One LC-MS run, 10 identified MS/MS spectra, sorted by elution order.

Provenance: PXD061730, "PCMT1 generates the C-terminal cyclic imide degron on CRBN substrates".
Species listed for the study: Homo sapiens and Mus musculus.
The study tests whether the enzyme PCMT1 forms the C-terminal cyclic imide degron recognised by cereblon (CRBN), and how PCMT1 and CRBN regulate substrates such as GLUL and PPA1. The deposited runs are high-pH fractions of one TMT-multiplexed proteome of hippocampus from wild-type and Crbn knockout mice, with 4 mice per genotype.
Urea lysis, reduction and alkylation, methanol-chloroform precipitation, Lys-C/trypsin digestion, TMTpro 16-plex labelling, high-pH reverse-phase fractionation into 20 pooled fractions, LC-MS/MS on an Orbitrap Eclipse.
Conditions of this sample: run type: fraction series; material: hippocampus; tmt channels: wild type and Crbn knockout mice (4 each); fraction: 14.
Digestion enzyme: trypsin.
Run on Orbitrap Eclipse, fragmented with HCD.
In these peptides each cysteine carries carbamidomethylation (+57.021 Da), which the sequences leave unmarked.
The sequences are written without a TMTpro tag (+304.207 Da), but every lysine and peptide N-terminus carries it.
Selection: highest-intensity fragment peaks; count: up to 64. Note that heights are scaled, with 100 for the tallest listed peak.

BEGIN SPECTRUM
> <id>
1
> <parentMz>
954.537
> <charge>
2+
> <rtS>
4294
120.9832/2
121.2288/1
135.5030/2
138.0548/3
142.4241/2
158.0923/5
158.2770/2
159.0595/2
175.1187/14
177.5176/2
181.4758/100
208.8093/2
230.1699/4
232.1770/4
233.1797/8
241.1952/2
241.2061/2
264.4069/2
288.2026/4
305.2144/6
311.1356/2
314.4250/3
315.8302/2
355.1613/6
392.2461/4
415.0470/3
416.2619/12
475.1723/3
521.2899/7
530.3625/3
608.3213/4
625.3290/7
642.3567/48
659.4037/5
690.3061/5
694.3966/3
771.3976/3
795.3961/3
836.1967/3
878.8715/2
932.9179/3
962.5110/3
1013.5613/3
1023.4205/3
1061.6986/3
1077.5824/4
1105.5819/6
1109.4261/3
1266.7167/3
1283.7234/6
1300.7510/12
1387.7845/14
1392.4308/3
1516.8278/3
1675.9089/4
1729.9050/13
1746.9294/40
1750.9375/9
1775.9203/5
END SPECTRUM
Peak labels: y(1) +R at 175.1187, y(2) +L at 288.2026, y(3) +Q at 416.2619, y(5) +PE at 642.3567, y(6) +E at 771.3976, y(8) +PK at 1300.7510, y(9) +S at 1387.7845, y(9)(2+) at 694.3966, y(10) +E at 1516.8278, b(1) +S at 392.2461, b(2) +E at 521.2899, b(3) +S at 608.3213, b(6) +PKE at 1266.7167, y(1)-NH3 at 158.0923, y(5)-NH3 at 625.3290, y(8)-NH3 at 1283.7234, internal PEQ at 355.1613, internal PKE at 659.4037, internal PKEPEQ at 1013.5613, cleaved tag at 305.2144
Candidate: SESPKEPEQLR
Conf.: near certain, 99%
Intensity explained: 39%
Order not fixed by the main ion series: P4-K5, P7-E8

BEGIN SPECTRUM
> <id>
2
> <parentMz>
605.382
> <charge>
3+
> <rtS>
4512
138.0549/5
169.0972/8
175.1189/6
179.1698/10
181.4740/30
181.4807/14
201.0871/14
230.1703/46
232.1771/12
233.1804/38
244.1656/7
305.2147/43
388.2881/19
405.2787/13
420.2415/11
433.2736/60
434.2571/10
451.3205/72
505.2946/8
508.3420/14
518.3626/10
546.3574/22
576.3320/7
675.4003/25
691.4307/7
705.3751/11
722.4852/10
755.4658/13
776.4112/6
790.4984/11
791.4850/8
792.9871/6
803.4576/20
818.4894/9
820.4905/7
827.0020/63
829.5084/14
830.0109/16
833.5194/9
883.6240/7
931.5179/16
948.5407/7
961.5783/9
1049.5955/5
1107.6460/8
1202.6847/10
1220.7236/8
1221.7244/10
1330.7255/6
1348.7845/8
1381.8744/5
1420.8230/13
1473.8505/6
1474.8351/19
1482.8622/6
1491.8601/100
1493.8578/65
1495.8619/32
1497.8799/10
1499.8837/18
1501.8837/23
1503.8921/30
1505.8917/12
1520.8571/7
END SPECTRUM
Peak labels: y(1) +K at 451.3205, y(2) +K at 883.6240, y(6) at 1381.8744, y(6)(2+) at 691.4307, b(1) +Q at 433.2736, b(2) +I at 546.3574, b(3) +E at 675.4003, b(4) +Q at 803.4576, b(5) +Q at 931.5179, a(1) at 405.2787, a(2) at 518.3626, cleaved tag at 305.2147
Candidate: QIEQQKK
Conf.: near certain, 99%
Intensity explained: 26%
Order not fixed by the main ion series: none

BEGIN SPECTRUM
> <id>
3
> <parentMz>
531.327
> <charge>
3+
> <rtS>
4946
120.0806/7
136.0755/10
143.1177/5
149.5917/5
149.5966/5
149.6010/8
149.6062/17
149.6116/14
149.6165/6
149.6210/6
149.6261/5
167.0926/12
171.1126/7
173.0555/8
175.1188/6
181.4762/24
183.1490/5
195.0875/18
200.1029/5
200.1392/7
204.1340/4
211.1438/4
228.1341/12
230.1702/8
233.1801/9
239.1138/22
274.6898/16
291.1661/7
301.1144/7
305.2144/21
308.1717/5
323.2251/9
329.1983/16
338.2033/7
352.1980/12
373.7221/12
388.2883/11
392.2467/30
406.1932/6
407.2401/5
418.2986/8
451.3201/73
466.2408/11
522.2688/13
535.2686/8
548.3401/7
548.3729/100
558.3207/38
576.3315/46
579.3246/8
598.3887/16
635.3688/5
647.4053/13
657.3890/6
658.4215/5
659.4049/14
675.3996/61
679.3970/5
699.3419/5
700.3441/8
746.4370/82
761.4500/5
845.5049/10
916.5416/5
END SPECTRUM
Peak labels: y(1) +K at 451.3201, y(2) +P at 548.3729, y(2)(2+) at 274.6898, b(1) +S at 392.2467, b(3) +PS at 576.3315, b(4) +V at 675.3996, b(5) +A at 746.4370, b(6) +V at 845.5049, b(7) +A at 916.5416, y(3)-H2O at 658.4215, y(3)-NH3 at 659.4049, b(3)-H2O at 558.3207, b(4)-H2O at 657.3890, a(3) at 548.3401, a(4) at 647.4053, internal VA-CO at 143.1177, internal VA at 171.1126, internal AQ at 200.1029, cleaved tag at 305.2144
Candidate: SPSVAVAQPK
Conf.: near certain, 99%
Intensity explained: 57%
Order not fixed by the main ion series: P2-S3

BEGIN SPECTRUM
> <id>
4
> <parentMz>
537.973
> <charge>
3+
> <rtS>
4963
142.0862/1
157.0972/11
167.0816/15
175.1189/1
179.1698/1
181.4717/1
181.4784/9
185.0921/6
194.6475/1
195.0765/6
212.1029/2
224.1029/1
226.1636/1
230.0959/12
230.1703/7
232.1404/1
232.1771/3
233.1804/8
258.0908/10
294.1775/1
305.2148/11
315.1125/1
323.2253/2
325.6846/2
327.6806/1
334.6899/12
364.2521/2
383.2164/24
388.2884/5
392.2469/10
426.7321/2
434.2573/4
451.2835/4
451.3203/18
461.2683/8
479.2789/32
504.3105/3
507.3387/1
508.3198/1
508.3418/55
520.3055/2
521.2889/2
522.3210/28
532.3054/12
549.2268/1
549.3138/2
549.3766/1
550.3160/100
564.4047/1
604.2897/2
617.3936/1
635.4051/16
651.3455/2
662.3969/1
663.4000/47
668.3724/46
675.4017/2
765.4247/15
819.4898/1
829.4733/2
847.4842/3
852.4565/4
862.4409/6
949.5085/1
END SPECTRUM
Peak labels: y(1) +K at 451.3203, y(1)(2+) at 226.1636, y(2) +G at 508.3418, y(3) +C at 668.3724, y(3)(2+) at 334.6899, y(4) +P at 765.4247, y(4)(2+) at 383.2164, y(5) +S at 852.4565, y(5)(2+) at 426.7321, y(6) +P at 949.5085, b(1) +S at 392.2469, b(2) +S at 479.2789, b(3) +A at 550.3160, b(4) +I at 663.4000, b(6) +PS at 847.4842, y(3)-NH3 at 651.3455, b(2)-H2O at 461.2683, b(6)-H2O at 829.4733, a(1) at 364.2521, a(2) at 451.2835, a(3) at 522.3210, a(4) at 635.4051, a(6) at 819.4898, internal PS-CO at 157.0972, internal PS-H2O at 167.0816, internal PS at 185.0921, internal PC-CO at 230.0959, internal PC at 258.0908, internal PCG at 315.1125, cleaved tag at 305.2148
Candidate: SSAIPSPCGK
Conf.: near certain, 99%
Intensity explained: 84%
Order not fixed by the main ion series: none

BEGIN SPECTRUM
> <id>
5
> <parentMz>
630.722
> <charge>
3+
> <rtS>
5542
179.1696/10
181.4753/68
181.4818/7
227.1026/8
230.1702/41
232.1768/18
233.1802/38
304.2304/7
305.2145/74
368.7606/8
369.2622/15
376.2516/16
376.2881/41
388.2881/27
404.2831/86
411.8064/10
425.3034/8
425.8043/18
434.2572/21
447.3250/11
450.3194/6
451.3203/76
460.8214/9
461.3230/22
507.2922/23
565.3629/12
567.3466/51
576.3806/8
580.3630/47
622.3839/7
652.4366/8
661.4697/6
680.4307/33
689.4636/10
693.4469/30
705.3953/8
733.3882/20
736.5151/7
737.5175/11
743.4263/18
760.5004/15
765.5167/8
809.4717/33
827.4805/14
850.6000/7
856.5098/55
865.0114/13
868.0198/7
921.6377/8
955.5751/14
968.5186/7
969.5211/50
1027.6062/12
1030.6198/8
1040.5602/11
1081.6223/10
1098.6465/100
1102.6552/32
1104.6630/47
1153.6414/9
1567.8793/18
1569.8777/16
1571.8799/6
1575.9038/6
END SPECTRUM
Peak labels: y(1) +K at 451.3203, y(2) +E at 580.3630, y(3) +Y at 743.4263, y(5) +PE at 969.5211, y(6) +A at 1040.5602, y(7) +L at 1153.6414, b(1) +K at 737.5175, b(1)(2+) at 369.2622, b(2) +L at 850.6000, b(2)(2+) at 425.8043, b(3) +A at 921.6377, b(3)(2+) at 461.3230, b(5)-H2O(2+) at 565.3629, cleaved tag at 305.2145
Candidate: KLAPEYEK
Conf.: near certain, 99%
Intensity explained: 26%
Order not fixed by the main ion series: P4-E5

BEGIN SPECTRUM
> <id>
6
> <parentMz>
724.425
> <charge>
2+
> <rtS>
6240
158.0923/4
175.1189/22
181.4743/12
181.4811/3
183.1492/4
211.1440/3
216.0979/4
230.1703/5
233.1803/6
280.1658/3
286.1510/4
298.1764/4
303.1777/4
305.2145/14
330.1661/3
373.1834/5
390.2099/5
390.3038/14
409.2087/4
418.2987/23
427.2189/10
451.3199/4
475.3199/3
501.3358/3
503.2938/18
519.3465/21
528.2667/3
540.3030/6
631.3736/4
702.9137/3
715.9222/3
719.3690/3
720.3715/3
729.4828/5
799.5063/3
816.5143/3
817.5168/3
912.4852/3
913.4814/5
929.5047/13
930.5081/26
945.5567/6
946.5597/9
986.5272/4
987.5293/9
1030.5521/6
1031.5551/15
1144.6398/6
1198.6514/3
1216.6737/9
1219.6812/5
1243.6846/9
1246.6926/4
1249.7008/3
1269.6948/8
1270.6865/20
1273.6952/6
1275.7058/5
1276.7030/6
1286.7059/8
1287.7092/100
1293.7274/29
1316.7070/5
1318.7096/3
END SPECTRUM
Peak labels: y(1) +R at 175.1189, y(2) +Q at 303.1777, y(3) +S at 390.2099, y(4) +I at 503.2938, y(6) +SE at 719.3690, y(8) +PL at 929.5047, y(9) +T at 1030.5521, b(1) +L at 418.2987, b(2) +T at 519.3465, b(4) +PL at 729.4828, b(5) +S at 816.5143, b(6) +E at 945.5567, y(1)-NH3 at 158.0923, y(2)-NH3 at 286.1510, y(3)-NH3 at 373.1834, y(8)-NH3 at 912.4852, b(2)-H2O at 501.3358, a(1) at 390.3038, internal PLS-H2O at 280.1658, internal PLS at 298.1764, internal LSE at 330.1661, internal PLSE at 427.2189, internal PLSEI at 540.3030, cleaved tag at 305.2145
Candidate: LTPLSEISQR
Conf.: near certain, 99%
Intensity explained: 36%
Order not fixed by the main ion series: P3-L4

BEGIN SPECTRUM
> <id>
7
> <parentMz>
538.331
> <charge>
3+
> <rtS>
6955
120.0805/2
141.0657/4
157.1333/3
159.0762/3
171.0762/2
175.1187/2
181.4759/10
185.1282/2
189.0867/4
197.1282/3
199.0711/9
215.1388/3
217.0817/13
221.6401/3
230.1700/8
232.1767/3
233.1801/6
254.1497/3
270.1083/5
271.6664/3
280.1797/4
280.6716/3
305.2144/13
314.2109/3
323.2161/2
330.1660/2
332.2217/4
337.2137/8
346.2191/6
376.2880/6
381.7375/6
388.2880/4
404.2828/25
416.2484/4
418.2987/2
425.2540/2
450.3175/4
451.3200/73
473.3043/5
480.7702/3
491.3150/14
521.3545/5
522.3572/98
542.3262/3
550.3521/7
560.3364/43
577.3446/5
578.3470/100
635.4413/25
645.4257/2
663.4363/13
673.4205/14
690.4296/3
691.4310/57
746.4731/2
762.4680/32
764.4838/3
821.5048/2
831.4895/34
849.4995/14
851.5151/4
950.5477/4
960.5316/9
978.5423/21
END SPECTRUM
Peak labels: y(1) +K at 451.3200, y(2) +A at 522.3572, y(3) +L at 635.4413, y(4) +E at 764.4838, y(5) +S at 851.5151, b(1) +V at 404.2828, b(2) +S at 491.3150, b(3) +S at 578.3470, b(4) +I at 691.4310, b(5) +A at 762.4680, b(6) +S at 849.4995, b(7) +E at 978.5423, y(4)-H2O at 746.4731, b(2)-H2O at 473.3043, b(3)-H2O at 560.3364, b(4)-H2O at 673.4205, b(6)-H2O at 831.4895, b(7)-H2O at 960.5316, a(1) at 376.2880, a(3) at 550.3521, a(4) at 663.4363, a(6) at 821.5048, a(7) at 950.5477, internal AS-H2O at 141.0657, internal IA-CO at 157.1333, internal AS at 159.0762, internal IA at 185.1282, internal SE-CO at 189.0867, internal SE-H2O at 199.0711, internal SE at 217.0817, internal SEL at 330.1660, cleaved tag at 305.2144
Candidate: VSSIASELAK
Conf.: near certain, 99%
Intensity explained: 84%
Order not fixed by the main ion series: none

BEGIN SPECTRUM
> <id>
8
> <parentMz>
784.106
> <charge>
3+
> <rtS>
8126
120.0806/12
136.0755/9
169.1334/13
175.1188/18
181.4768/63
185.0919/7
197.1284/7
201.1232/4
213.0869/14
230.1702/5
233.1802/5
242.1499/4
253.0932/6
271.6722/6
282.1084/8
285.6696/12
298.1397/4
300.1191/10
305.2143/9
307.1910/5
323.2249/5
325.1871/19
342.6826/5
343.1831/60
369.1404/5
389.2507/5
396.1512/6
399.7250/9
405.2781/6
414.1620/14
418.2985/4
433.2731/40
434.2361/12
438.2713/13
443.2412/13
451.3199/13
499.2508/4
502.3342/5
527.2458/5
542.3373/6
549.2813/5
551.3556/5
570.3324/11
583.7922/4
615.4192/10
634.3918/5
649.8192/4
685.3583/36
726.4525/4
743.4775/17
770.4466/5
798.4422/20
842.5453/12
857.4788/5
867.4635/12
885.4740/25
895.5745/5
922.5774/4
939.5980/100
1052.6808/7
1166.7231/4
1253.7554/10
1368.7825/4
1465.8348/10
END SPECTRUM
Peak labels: y(1) +R at 175.1188, y(3) +TI at 389.2507, y(4) +L at 502.3342, y(5) +L at 615.4192, y(6) +Q at 743.4775, y(7) +V at 842.5453, y(8) +P at 939.5980, y(9) +L at 1052.6808, y(10) +N at 1166.7231, y(11) +S at 1253.7554, y(12) +D at 1368.7825, y(13) +P at 1465.8348, b(1) +Q at 433.2731, b(2) +H at 570.3324, b(2)(2+) at 285.6696, b(3) +D at 685.3583, b(3)(2+) at 343.1831, b(4) +L at 798.4422, b(4)(2+) at 399.7250, b(5) +S at 885.4740, b(5)(2+) at 443.2412, b(7)(2+) +PD at 549.2813, b(9)(2+) +SN at 649.8192, y(6)-NH3 at 726.4525, y(8)-NH3 at 922.5774, b(5)-H2O at 867.4635, b(5)-H2O(2+) at 434.2361, b(8)-H2O(2+) at 583.7922, a(1) at 405.2781, a(2) at 542.3373, a(4) at 770.4466, a(5) at 857.4788, internal PV-CO at 169.1334, internal SP at 185.0919, internal PV at 197.1284, internal LS at 201.1232, internal PD at 213.0869, internal QL at 242.1499, internal HD at 253.0932, internal SPD-H2O at 282.1084, internal SPD at 300.1191, internal NLP at 325.1871, internal PDSN at 414.1620, internal LPVQ at 438.2713, internal PDSNL at 527.2458, internal PVQLL at 551.3556, cleaved tag at 305.2143
Candidate: QHDLSPDSNLPVQLLTIR
Conf.: near certain, 99%
Intensity explained: 80%
Order not fixed by the main ion series: T16-I17

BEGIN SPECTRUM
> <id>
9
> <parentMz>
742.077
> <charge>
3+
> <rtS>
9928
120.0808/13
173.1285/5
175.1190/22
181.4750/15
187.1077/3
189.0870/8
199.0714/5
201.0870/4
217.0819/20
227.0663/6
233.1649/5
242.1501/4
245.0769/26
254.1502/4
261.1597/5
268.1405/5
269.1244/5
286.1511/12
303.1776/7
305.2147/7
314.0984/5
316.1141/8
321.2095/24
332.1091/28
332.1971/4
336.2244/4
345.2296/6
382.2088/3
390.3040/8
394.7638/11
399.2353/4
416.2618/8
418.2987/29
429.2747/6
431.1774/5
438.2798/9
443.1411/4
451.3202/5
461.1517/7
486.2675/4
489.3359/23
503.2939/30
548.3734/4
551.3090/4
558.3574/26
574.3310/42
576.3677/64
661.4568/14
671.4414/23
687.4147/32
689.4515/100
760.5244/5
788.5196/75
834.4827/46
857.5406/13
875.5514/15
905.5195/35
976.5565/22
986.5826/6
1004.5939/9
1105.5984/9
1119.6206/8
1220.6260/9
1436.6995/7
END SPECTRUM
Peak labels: y(1) +R at 175.1190, y(2) +Q at 303.1776, y(3) +L at 416.2618, y(4) +S at 503.2939, y(5) +A at 574.3310, y(6) +L at 687.4147, y(7) +F at 834.4827, y(8) +A at 905.5195, y(9) +A at 976.5565, y(10) +E at 1105.5984, y(11) +D at 1220.6260, y(13) +SE at 1436.6995, b(1) +I at 418.2987, b(2) +A at 489.3359, b(3) +S at 576.3677, b(4) +L at 689.4515, b(5) +V at 788.5196, b(6) +S at 875.5514, b(7) +E at 1004.5939, b(8) +D at 1119.6206, y(2)-NH3 at 286.1511, y(3)-NH3 at 399.2353, y(4)-NH3 at 486.2675, b(3)-H2O at 558.3574, b(4)-H2O at 671.4414, b(6)-H2O at 857.5406, b(7)-H2O at 986.5826, a(1) at 390.3040, a(3) at 548.3734, a(4) at 661.4568, a(5) at 760.5244, internal VS at 187.1077, internal SE-CO at 189.0870, internal SE-H2O at 199.0714, internal EA at 201.0870, internal SE at 217.0819, internal ED-H2O at 227.0663, internal FL-CO at 233.1649, internal LQ at 242.1501, internal ED at 245.0769, internal FL at 261.1597, internal SED-H2O at 314.0984, internal DEA at 316.1141, internal SED at 332.1091, internal AFL at 332.1971, internal VSED at 431.1774, internal SEDE at 461.1517, imm(F) at 120.0808, cleaved tag at 305.2147
Candidate: IASLVSEDEAAFLASLQR
Conf.: near certain, 99%
Intensity explained: 89%
Order not fixed by the main ion series: none

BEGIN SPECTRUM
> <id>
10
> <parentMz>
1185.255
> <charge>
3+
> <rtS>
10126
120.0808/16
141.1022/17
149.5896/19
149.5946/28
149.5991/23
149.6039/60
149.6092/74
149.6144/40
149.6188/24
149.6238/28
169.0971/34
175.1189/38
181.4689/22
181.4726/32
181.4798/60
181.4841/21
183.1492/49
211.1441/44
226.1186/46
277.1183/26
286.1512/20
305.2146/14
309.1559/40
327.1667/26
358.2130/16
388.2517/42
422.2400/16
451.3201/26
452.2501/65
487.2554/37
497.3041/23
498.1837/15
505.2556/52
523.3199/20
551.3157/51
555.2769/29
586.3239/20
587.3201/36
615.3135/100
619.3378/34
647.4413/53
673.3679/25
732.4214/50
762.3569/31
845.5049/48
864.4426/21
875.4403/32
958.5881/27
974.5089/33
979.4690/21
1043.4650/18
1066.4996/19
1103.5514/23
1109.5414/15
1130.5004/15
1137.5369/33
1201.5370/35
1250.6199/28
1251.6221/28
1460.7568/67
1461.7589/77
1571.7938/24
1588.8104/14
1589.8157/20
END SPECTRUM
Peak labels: y(1) +R at 175.1189, y(4) +AMQ at 505.2556, y(6) +QE at 762.3569, y(7) +I at 875.4403, y(8) +V at 974.5089, y(9) +E at 1103.5514, y(10) +F at 1250.6199, y(12) +PL at 1460.7568, y(13) +Q at 1588.8104, b(1) +M[Oxidation] at 452.2501, b(2) +Y at 615.3135, b(6) at 1043.4650, b(7) +S at 1130.5004, b(8) +A at 1201.5370, y(2)-NH3 at 286.1512, y(13)-NH3 at 1571.7938, b(2)-CH4SO at 551.3157, b(5)-CH4SO at 864.4426, b(6)-CH4SO at 979.4690, b(7)-CH4SO at 1066.4996, b(8)-CH4SO at 1137.5369, a(2) at 587.3201, internal PAG at 226.1186, internal PAGT at 327.1667, internal PLF at 358.2130, internal PLFE at 487.2554, internal PAGTLD at 555.2769, internal PLFEV at 586.3239, imm(F) at 120.0808, cleaved tag at 305.2146, y(10)+i at 1251.6221, y(12)+i at 1461.7589, y(13)+i at 1589.8157
Candidate: M[Oxidation]YPTDDSAPLPAGTLDQPLFEVIQEAMQR
Conf.: near certain, 99%
Intensity explained: 52%
Order not fixed by the main ion series: P3-D6, P9-D16, P18-L19, Q24-E25, A26-Q28